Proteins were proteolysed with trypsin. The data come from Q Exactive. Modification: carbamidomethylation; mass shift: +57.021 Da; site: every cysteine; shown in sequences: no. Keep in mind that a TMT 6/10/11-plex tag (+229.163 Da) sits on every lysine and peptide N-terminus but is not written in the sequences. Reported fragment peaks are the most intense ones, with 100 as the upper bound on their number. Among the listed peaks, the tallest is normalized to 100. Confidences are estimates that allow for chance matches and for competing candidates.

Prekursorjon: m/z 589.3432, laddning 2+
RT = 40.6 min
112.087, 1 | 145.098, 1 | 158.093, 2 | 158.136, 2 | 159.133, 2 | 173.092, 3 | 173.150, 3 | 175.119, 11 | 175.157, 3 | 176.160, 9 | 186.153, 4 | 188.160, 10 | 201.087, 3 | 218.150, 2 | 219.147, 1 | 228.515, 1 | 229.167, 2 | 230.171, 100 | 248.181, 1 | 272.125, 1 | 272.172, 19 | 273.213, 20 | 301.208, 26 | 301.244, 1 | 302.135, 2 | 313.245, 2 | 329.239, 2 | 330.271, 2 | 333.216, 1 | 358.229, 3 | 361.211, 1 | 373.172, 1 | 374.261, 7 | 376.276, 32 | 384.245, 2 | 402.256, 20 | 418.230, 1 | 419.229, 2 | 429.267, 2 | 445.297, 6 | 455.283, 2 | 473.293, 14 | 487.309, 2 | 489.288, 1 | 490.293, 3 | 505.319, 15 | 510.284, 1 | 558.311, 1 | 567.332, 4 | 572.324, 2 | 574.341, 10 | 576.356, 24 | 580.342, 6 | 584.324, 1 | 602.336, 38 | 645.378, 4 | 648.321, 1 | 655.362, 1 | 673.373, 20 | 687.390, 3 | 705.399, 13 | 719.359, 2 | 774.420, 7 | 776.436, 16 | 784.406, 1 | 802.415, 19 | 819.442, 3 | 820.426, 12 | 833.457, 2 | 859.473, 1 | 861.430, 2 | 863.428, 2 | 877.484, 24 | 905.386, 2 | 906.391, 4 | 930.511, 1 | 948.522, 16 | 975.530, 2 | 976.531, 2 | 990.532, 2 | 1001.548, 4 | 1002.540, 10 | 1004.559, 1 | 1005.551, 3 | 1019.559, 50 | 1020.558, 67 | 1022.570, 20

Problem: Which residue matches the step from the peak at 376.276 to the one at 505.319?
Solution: The gap is 129.043, which matches glutamate (E), residue mass 129.043.

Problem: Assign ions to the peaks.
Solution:
ion	m/z
y(1)+	376.276
y(2)+	505.319
y(3)+	576.356
y(4)+	705.399
y(5)+	776.436
y(6)+	877.484
b(1)+	301.208
b(2)+	402.256
b(3)+	473.293
b(4)+	602.336
b(5)+	673.373
b(6)+	802.415
y(2)-H2O+	487.309
y(4)-H2O+	687.390
y(6)-H2O+	859.473
b(2)-H2O+	384.245
b(3)-H2O+	455.283
b(4)-H2O+	584.324
b(5)-H2O+	655.362
b(6)-H2O+	784.406
a(1)+	273.213
a(2)+	374.261
a(3)+	445.297
a(4)+	574.341
a(5)+	645.378
a(6)+	774.420
parent-H2O++	580.342
int(TA-CO)	145.098
int(TA)	173.092
int(AE)	201.087
int(AEA)	272.125
int(TAE)	302.135
int(TAEA)	373.172
cleaved tag	230.171

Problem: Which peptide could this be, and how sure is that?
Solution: ATAEAEK
How sure: 0.99

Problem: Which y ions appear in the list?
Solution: y1, y2, y3, y4, y5 and y6.

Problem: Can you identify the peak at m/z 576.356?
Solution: The peak at m/z 576.356 is assigned to y(3)+, which represents the last 3 residues (AEK), charge 1+.